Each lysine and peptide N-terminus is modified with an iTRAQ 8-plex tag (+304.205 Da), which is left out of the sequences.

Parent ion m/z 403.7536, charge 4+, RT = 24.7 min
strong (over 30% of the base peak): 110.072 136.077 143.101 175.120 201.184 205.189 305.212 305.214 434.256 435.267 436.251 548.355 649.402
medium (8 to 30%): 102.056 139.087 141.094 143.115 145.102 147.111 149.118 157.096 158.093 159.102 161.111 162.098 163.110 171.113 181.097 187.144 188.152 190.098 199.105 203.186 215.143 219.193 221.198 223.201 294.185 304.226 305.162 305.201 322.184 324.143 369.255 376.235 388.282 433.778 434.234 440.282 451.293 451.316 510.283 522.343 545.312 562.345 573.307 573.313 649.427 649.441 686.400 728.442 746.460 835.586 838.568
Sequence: EKPTLIFR 0.99
Error: -7.2 ppm; Explained intensity: 34%; Backbone bonds with an ion: 7 of 7; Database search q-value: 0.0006; Protein: Melanoma cell adhesion molecule (MCAM, A0ABI7YS27); Position in protein: 246-253
Fragment matches:
  102.06 immonium E
  158.09 y1-NH3
  175.12 y1
  305.16 y2-NH3
  305.21 tag ion
  322.18 y2
  433.78 b2²⁺
  434.26 b1
  435.27 y3
  548.36 y4
  649.40 y5
  728.44 y6-H2O
  746.46 y6
  838.57 a2

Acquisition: Origin (species): Felis catus. Recorded for this sample: time: 7 days post-infection. The peptides result from digestion with trypsin. Analysis was carried out on TripleTOF 5600.